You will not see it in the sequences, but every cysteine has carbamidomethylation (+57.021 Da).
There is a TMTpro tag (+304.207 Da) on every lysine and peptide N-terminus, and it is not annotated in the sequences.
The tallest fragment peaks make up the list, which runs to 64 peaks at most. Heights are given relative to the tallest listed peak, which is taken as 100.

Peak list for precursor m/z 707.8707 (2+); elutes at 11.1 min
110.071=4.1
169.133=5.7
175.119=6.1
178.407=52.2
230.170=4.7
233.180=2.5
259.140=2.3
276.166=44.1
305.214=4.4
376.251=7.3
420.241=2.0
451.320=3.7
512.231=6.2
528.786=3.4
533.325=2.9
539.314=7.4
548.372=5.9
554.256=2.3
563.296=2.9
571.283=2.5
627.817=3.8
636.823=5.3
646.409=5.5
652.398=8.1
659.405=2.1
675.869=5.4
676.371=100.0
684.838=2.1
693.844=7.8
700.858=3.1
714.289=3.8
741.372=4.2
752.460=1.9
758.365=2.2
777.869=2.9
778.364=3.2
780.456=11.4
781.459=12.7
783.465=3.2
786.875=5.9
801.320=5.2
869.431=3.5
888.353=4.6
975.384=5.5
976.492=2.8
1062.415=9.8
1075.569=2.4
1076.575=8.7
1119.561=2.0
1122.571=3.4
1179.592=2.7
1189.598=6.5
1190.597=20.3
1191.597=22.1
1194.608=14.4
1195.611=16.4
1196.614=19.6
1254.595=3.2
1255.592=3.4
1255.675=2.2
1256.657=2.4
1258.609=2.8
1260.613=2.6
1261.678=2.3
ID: AYLQPM[+15.9949]DTR
Reliability: 0.99
PTMs: oxidation on M6
Elemental formula: C55[13C]7H100N14[15N]2O19S
Calculated monoisotopic mass: 1413.7247 Da
From protein: Trafficking protein particle complex subunit 13 (TRAPPC13, A5PLN9)
Taxon: Homo sapiens
Order not fixed by the main ion series: P5-D7
What each peak is: 175.119: y1+, 276.166: y2+, 376.251: b1+, 539.314: b2+, 652.398: b3+, 780.456: b4+, 259.140: y2-NH3+, 571.283: y5-CH4SO+, 1075.569: b7-CH4SO+, 752.460: a4+, 675.869: precursor-CH4SO++, 305.214: intact tag

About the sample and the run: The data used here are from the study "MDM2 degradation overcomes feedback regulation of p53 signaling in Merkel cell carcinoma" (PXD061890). Species: Homo sapiens. The digest was prepared with trypsin. Instrument: Orbitrap Fusion Lumos; fragmentation: HCD.